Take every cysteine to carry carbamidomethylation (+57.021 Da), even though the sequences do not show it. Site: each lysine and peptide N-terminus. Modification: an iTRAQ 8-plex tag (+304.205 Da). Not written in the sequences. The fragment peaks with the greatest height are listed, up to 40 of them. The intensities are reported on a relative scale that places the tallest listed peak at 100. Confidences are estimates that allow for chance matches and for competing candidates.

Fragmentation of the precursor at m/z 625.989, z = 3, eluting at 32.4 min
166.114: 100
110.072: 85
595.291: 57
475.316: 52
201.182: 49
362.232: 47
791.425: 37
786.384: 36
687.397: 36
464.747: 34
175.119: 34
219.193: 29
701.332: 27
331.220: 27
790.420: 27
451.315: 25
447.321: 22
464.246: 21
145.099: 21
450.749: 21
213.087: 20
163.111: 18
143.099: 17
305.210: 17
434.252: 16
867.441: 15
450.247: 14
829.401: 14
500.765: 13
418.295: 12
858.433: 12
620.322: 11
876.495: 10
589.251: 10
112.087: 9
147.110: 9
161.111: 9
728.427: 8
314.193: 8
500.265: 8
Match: GIPDLNEQVCDRR (prob. 0.90)
PTMs: only the fixed ones
Calculated mass: 1874.9575 Da
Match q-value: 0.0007
Organism: Penaeus vannamei
Neutral mass: 1874.945 Da
Residues whose order the peaks leave open: P3-D4, L5-D11
Ions assigned:
- 112.087: imm(R-NH3)
- 166.114: y2++
- 175.119: y1
- 213.087: int PD
- 314.193: y2-NH3
- 331.220: y2
- 362.232: b1
- 447.321: a2
- 475.316: b2
- 589.251: y4-NH3
- 595.291: y9++
- 620.322: prec-NH3+++
- 687.397: b4
- 701.332: y11++

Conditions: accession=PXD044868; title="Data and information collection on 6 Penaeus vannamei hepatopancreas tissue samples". The sample was taken from Penaeus vannamei. Sample details: material: hepatopancreas; treatment: white spot syndrome virus infection; time: 12 h post infection. Digestion was done with trypsin. What were the spectra measured on? Q Exactive HF.